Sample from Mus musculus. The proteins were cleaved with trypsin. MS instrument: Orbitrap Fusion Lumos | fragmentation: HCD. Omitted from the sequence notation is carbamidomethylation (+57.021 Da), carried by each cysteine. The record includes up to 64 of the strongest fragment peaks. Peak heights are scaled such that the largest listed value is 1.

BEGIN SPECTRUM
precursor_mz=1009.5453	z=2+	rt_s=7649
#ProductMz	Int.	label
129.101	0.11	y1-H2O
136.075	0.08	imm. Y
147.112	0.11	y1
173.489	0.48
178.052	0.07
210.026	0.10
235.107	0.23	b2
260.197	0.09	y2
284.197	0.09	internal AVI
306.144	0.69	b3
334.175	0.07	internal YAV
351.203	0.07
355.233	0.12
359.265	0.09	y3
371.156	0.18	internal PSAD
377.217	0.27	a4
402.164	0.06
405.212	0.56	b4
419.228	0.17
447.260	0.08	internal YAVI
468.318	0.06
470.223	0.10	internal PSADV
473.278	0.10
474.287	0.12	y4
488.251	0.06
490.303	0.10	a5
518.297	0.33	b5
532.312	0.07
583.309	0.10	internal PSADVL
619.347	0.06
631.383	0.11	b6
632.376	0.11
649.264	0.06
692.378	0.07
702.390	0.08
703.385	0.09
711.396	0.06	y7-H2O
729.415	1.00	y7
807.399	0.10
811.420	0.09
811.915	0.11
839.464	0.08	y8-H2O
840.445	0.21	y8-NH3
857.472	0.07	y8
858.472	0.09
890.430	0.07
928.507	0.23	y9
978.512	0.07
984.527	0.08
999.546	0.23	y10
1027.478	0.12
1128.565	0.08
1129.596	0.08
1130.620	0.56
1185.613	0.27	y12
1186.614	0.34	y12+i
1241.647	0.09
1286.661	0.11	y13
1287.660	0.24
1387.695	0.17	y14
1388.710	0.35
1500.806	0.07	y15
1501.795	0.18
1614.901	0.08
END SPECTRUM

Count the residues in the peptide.
Residue count: 20.

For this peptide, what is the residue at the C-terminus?
Residue: lysine (K).

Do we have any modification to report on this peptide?
No modification to report.

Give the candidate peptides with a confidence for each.
AYAVILTTGEAAQPSADVLK
Certainty: 99%

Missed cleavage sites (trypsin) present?
Zero missed sites.

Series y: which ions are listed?
y1, y2, y3, y4, y7, y8, y9, y10, y12, y13, y14 and y15.